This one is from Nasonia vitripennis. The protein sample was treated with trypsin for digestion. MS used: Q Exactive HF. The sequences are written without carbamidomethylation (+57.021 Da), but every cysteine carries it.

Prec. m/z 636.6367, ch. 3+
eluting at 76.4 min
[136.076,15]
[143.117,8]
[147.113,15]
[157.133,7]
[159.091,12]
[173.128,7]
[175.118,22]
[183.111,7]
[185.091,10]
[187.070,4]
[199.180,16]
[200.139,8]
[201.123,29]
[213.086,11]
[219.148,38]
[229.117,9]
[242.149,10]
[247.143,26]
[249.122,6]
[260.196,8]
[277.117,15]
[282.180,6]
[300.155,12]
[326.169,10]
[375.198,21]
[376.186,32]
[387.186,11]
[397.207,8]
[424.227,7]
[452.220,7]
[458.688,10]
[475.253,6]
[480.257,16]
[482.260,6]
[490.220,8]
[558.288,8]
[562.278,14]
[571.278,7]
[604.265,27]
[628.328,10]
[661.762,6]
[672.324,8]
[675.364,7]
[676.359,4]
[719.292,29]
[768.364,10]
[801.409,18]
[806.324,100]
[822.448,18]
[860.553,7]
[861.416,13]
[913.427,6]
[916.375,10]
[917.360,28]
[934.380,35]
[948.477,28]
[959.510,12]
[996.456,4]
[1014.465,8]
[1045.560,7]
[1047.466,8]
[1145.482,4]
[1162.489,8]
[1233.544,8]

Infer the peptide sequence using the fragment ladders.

Precursor m/z 636.6367, charge 3+, neutral mass 1906.888 Da.

Starting from water plus a proton (19.018), the y series reads from the C-terminus:
y1 175.118: +156.100 = R
y3 375.198: +200.080 = perhaps A + E (order unknown)
y4 490.220: +115.022 = D
y5 604.265: +114.045 = N
y6 719.292: +115.027 = D
y7 806.324: +87.032 = S
y8 934.380: +128.056 = Q
y9 1047.466: +113.086 = L/I
y10 1162.489: +115.023 = D
Remainder from the last y ion to MH+: 745.41 = a gap, left open

b series, read from the N-terminus, starting from a proton (1.007):
b2 247.143: +246.136 = perhaps F + V (order unknown)
b3 376.186: +129.043 = E
b4 475.253: +99.067 = V
b5 562.278: +87.025 = S
b6 675.364: +113.086 = L/I

Between the cleavages of b 675.364 and y 1162.489, by the precursor mass: 71.05 = A

That gives [246.136 Da]EVSLADLQSDND[200.080 Da]R; these steps do not settle the rest. Each L may be isoleucine.

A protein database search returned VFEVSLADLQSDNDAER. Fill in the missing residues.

246.136: VF, 246.137 by calculation
200.080: AE, 200.080 by calculation
Calculated mass 1906.891 Da; observed 1906.888 Da.

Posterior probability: 0.99
Fragment annotation: internal SL-CO (173.128), y(1) (175.118), internal SL-H2O (183.111), internal AD (187.070), internal SL (201.123), a(2) (219.148), internal EV (229.117), internal LQ (242.149), b(2) (247.143), internal FE-CO (249.122), internal FE (277.117), internal LAD (300.155), y(3) (375.198), b(3) (376.186), internal SLAD (387.186), y(8)-H2O++ (458.688), b(4) (475.253), y(4) (490.220), b(5) (562.278), y(5) (604.265), b(6) (675.364), y(6) (719.292), y(7) (806.324), y(8)-H2O (916.375), y(8)-NH3 (917.360), y(8) (934.380), y(9) (1047.466), y(10) (1162.489)